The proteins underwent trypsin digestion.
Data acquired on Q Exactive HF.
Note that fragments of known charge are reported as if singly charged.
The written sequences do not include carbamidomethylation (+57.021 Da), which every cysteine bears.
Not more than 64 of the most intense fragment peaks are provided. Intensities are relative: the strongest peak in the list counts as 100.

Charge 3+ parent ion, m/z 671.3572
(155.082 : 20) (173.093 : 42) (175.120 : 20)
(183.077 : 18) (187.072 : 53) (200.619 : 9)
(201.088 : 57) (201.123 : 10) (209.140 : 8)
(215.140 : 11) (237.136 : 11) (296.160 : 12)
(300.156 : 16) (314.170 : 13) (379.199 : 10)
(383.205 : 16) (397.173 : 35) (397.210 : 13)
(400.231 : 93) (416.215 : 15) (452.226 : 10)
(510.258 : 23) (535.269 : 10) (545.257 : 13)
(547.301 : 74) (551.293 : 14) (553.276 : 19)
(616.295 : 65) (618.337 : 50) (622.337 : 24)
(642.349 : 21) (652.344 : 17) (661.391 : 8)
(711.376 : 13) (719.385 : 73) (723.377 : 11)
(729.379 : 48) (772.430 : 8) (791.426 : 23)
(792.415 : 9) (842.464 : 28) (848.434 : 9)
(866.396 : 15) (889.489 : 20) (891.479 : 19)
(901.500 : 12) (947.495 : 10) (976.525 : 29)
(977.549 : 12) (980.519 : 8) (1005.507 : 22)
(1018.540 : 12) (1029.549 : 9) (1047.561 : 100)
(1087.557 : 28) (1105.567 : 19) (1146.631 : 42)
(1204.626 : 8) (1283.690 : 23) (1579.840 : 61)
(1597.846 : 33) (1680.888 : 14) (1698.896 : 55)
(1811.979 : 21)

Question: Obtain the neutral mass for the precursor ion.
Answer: Mass (neutral) 2011.050 Da, computed as (m/z − 1.00728) × 3.

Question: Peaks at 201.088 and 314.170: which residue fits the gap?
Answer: That is a gap of 113.082, so it matches leucine or isoleucine (L/I) (residue mass 113.084).

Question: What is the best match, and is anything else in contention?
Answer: EALTGSGIHVASVATAFPAGR
Posterior probability: 99%

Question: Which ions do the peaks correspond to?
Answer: 1047.56 = y11; 400.23 = y4; 547.30 = y5; 719.39 = y7; 616.30 = b7; 1579.84 = y17-H2O; 201.09 = b2; 1698.90 = y18; 618.34 = y6; 729.38 = b8; 1146.63 = y12; 173.09 = a2; 1597.85 = y17; 976.53 = y10; 1283.69 = y13; 1811.98 = y19; 642.35 = y13++; 889.49 = y9; 175.12 = y1; 1105.57 = b12-H2O; 183.08 = b2-H2O; 383.21 = y4-NH3; 1680.89 = y18-H2O; 711.38 = b8-H2O; 397.21 = b4-H2O; 314.17 = b3; 296.16 = b3-H2O; 1018.54 = b11-H2O; 237.14 = int HV; 215.14 = int LT; 947.50 = b10-H2O; 200.62 = y4++; 848.43 = b9-H2O; 1029.55 = y11-H2O; 1204.63 = b13-H2O; 209.14 = int HV-CO

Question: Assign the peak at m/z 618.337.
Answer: The signal at m/z 618.337 is annotated y6: the last 6 residues (AFPAGR), charge 1+.

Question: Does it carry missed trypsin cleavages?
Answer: Zero missed sites.

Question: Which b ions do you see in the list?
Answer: b2, b3, b7 and b8.

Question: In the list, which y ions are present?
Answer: y1, y4, y5, y6, y7, y9, y10, y11, y12, y13, y17, y18 and y19.